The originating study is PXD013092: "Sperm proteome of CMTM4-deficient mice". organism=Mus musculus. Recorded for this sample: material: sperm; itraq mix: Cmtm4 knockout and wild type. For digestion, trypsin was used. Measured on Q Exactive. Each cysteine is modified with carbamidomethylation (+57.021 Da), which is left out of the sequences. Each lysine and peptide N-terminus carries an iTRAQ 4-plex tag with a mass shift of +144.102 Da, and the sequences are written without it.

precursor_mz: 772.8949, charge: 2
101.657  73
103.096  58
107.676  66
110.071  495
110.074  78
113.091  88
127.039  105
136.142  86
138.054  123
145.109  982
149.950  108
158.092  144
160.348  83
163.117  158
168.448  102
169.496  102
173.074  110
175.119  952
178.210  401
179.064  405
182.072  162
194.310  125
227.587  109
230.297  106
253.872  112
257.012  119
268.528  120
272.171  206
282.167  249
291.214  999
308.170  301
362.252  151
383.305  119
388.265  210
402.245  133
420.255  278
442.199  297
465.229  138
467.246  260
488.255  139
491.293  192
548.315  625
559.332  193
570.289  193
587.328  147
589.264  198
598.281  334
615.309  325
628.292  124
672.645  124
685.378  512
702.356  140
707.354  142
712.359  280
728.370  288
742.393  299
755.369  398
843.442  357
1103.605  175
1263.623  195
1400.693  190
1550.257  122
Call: HCFLTGHGAEK
Probability correct: 0.99
Other contenders: nothing close
Formula: C62[13C]6H105N19[15N]2O18S
Theoretical neutral mass: 1543.7809 Da
Mass error: -3.7 ppm
Intensity explained: 42%
Cleavages seen: 10 of 10
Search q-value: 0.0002
Protein: Isoaspartyl peptidase/L-asparaginase (Asrgl1, Q8C0M9)
Location: 131-141
Measured neutral mass: 1543.775 Da
Order taken from the database: none
Peaks accounted for: 110.071 -> H immonium; 145.109 -> intact tag; 282.167 -> b1; 291.214 -> y1; 402.245 -> y2-H2O; 420.255 -> y2; 442.199 -> b2; 491.293 -> y3; 548.315 -> y4; 589.264 -> b3; 685.378 -> y5; 702.356 -> b4; 742.393 -> y6; 843.442 -> y7; 1103.605 -> y9; 1263.623 -> y10